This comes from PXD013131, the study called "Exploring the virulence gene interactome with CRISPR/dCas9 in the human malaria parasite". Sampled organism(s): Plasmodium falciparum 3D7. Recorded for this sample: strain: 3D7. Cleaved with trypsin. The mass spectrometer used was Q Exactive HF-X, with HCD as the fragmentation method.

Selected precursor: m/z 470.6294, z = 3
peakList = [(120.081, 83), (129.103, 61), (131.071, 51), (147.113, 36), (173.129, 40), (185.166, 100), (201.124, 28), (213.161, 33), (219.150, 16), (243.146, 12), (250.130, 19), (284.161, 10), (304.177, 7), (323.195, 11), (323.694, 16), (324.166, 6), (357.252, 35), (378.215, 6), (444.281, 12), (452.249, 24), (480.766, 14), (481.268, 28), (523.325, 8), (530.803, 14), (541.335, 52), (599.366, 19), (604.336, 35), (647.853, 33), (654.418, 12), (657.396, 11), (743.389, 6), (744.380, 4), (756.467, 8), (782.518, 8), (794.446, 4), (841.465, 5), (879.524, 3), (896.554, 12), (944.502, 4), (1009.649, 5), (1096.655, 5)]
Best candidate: IVTSLNKIPSPLK
Probability: 0.99
Mods: none; Chemical formula: C65H116N16O18; Calculated monoisotopic mass: 1408.8654 Da; Mass error: +0.7 ppm; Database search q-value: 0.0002; Protein: Uncharacterized protein (PF3D7_0210900, O96191); Residues: 251-263; Organism: Plasmodium falciparum
Peak annotations: y1-H2O 129.103, y1 147.113, a2 185.166, b2 213.161, y3 357.252, y4 444.281, y5-H2O 523.325, y5 541.335, y11++ 599.366, y6 654.418, b7 756.467, y7 782.518, y8-NH3 879.524, y8 896.554, y9 1009.649, y10 1096.655